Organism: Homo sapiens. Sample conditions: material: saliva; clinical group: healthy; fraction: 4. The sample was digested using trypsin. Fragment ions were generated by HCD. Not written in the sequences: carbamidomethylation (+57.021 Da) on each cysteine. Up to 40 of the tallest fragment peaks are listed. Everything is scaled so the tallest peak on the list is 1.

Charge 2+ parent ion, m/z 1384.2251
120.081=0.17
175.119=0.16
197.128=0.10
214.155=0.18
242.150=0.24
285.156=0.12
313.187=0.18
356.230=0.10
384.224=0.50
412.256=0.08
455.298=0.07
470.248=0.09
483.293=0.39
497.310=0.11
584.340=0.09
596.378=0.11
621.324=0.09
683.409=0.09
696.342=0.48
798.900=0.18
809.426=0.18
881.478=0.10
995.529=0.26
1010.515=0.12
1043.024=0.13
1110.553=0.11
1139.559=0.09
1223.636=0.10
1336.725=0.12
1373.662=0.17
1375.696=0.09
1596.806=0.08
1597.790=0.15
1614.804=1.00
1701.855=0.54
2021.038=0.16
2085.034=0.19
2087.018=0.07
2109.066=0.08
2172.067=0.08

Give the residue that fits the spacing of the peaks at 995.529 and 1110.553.
The observed gap, 115.024, agrees with the residue mass of aspartate (D), 115.027.

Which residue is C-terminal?
R (arginine).

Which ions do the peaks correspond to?
175.12 [y1 +R]; 470.25 [y4 +SAH]; 696.34 [y6 +PE]; 809.43 [y7 +L]; 995.53 [y9 +SV]; 1110.55 [y10 +D]; 1223.64 [y11 +L]; 1336.73 [y12 +L]; 2085.03 [y18]; 1043.02 [y18(2+)]; 2172.07 [y19 +S]; 242.15 [b3 +AAV]; 313.19 [b4 +A]; 384.22 [b5 +A]; 483.29 [b6 +V]; 596.38 [b7 +L]; 683.41 [b8 +S]; 2021.04 [y18-CH4SO]; 214.16 [a3]; 356.23 [a5]; 455.30 [a6]; 120.08 [imm. F]

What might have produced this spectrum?
  AAVAAVLSPEEFM[Oxidation]VLLDSVLPESAHR, 0.99

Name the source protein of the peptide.
BPI fold-containing family B member 1 (BPIFB1, Q8TDL5), residues 291 to 316.

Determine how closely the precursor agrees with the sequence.
The calculated value is m/z 1384.2204, and the resulting error is +3.4 ppm.